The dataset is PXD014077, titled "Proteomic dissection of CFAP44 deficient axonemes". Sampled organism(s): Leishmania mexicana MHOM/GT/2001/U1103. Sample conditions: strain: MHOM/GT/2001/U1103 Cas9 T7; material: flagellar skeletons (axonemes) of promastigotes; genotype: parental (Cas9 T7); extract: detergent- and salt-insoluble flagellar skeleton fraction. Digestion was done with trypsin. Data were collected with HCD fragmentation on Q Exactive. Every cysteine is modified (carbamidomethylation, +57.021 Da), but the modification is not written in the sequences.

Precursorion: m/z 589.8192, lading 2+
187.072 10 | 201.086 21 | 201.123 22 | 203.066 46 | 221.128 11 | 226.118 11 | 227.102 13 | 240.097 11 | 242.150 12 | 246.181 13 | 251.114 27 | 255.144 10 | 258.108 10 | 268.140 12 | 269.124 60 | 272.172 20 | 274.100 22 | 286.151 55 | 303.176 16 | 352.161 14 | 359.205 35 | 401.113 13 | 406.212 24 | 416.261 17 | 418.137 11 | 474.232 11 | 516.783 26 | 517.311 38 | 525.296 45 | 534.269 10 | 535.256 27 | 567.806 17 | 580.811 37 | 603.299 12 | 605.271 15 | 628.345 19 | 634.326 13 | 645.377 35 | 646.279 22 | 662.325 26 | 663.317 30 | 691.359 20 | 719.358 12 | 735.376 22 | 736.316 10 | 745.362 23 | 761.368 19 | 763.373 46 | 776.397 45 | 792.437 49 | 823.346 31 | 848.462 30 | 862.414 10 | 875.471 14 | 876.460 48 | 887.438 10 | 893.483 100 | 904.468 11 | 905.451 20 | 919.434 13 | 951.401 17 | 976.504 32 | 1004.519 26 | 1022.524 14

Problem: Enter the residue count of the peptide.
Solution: 9 residues long.

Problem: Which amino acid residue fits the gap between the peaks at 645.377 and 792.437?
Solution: That is a gap of 147.060, so it matches phenylalanine (F) (residue mass 147.068).

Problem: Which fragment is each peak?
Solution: y2 at 303.176, y3 at 416.261, y4 at 517.311, y5 at 645.377, y6 at 792.437, y7 at 893.483, y8++ at 525.296, b2 at 286.151, b4 at 534.269, b5 at 662.325, b6 at 763.373, b7 at 876.460, b8 at 1004.519, y5-NH3 at 628.345, y7-H2O at 875.471, y8-NH3++ at 516.783, b2-H2O at 268.140, b2-NH3 at 269.124, b6-H2O at 745.362, a3 at 359.205, a6 at 735.376, a7 at 848.462, p-H2O++ at 580.811, LQ internal at 242.150

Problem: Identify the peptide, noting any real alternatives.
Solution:
  ERTFQTLQR: confident